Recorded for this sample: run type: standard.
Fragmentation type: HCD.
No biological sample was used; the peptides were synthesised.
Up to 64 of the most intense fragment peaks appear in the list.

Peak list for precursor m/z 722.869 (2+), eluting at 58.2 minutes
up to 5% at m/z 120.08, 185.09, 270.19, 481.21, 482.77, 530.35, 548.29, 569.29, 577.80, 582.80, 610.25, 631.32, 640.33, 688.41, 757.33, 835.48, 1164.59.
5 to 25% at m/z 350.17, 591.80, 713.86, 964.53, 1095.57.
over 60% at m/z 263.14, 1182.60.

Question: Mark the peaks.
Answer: 263.14 is y2 | 350.17 is y3 | 481.21 is y4 | 610.25 is y5 | 757.33 is y6 | 270.19 is b2 | 530.35 is b4 | 688.41 is b6 | 835.48 is b7 | 964.53 is b8 | 482.77 is b8²⁺ | 1095.57 is b9 | 548.29 is b9²⁺ | 1182.60 is b10 | 591.80 is b10²⁺ | 640.33 is b11²⁺ | 1164.59 is b10-H2O | 582.80 is b10-H2O²⁺ | 631.32 is b11-H2O²⁺ | 713.86 is precursor-H2O²⁺ | 185.09 is int. SP | 120.08 is imm. F

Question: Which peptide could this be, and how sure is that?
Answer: IRIFSAFEMSPF
Confidence: 0.99

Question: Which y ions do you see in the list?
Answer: y2, y3, y4, y5 and y6.

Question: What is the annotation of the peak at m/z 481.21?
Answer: The annotation at m/z 481.21 is y4, which stands for the last 4 residues (MSPF), charge 1+.

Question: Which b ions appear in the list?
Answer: b2, b4, b6, b7, b8, b9, b10 and b11.